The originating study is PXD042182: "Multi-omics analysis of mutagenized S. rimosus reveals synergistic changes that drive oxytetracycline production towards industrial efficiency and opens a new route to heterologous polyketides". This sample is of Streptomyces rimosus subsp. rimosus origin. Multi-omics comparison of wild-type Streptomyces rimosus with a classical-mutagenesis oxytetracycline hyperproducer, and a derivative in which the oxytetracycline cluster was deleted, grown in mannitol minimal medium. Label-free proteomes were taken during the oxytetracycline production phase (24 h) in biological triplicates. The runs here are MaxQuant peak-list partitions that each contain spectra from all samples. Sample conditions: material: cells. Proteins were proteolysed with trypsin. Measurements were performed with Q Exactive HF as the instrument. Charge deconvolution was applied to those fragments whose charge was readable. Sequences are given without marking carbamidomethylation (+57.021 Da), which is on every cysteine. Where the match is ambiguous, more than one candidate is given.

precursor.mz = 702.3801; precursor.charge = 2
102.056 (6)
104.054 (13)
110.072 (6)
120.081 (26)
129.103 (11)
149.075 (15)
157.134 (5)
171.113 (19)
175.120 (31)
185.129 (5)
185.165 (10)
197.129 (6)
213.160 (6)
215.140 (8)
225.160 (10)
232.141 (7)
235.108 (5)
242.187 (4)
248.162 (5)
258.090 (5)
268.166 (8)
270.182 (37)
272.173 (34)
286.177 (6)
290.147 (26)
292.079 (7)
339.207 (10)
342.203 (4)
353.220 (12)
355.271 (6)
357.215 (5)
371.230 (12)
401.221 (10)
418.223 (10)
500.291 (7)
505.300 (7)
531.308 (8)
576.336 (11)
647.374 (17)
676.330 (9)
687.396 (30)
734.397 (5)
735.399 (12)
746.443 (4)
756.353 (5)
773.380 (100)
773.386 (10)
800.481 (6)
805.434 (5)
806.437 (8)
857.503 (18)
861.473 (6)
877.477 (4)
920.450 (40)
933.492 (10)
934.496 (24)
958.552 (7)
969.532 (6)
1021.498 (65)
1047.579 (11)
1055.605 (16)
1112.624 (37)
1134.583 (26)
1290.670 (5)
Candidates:
1. IGVITFPGTLDDR	0.99
Chemical formula: C63H102N16O20; Monoisotopic mass: 1402.7456 Da; Mass error: +0.0 ppm; Intensity explained: 48%; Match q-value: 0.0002; Protein match: Phosphoribosylformylglycinamidine synthase subunit PurQ (purQ, A0ABY3Z311); Location: 5-17; Neutral mass: 1402.746 Da; Residues the ladder does not order: G8-D11
Fragment assignments:
120.081 immonium F
171.113 b2+
175.120 y1+
185.165 internal-VI-CO
197.129 internal-IT-H2O
213.160 internal-VI
215.140 internal-IT
242.187 a3+
270.182 b3+
290.147 y2+
371.230 internal-GVIT
676.330 y6+
756.353 y7-NH3+
773.380 y7+
920.450 y8+
1021.498 y9+
1134.583 y10+
1290.670 y12+